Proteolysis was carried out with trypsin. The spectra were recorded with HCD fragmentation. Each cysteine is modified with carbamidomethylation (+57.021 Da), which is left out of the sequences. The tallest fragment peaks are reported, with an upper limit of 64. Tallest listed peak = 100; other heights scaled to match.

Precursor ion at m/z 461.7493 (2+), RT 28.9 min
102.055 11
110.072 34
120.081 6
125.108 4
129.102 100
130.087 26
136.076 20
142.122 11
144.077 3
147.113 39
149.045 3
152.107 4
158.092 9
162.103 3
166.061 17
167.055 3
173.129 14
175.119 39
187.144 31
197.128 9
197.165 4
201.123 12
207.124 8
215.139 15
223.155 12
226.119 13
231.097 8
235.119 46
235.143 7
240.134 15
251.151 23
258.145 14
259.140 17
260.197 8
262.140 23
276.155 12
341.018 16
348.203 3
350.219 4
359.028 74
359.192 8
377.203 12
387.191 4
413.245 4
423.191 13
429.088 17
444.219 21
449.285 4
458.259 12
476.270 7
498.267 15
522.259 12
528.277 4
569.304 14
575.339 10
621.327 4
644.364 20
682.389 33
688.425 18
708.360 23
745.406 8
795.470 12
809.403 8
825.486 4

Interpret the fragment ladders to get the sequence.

The precursor sits at m/z 461.7493 with charge 2+, so the neutral mass is 921.484 Da.

The y ions, taken from the C-terminus, build up from water plus a proton (19.018):
y1 147.113: +128.095 = K
y2 276.155: +129.042 = E
y3 423.191: +147.036 = M(+15.99)
y4 522.259: +99.068 = V
y5 621.327: +99.068 = V
y6 708.360: +87.033 = S
y7 809.403: +101.043 = T
Intact peptide (MH+) less the final y ion: 113.09 = L/I

The matched sequence, LTSVVM(+15.99)EK, has a theoretical mass of 921.484 Da. Caveat: nothing in these steps tells L from I.

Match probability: 99%
Explained peaks: E immonium 102.055, y1-H2O 129.102, y1-NH3 130.087, y1 147.113, a2 187.144, b2-H2O 197.128, b2 215.139, y2-H2O 258.145, y2 276.155, y3-CH4SO 359.192, y3 423.191, y4-CH4SO 458.259, y4 522.259, y5 621.327, y6-CH4SO 644.364, y6 708.360, y7-CH4SO 745.406, y7 809.403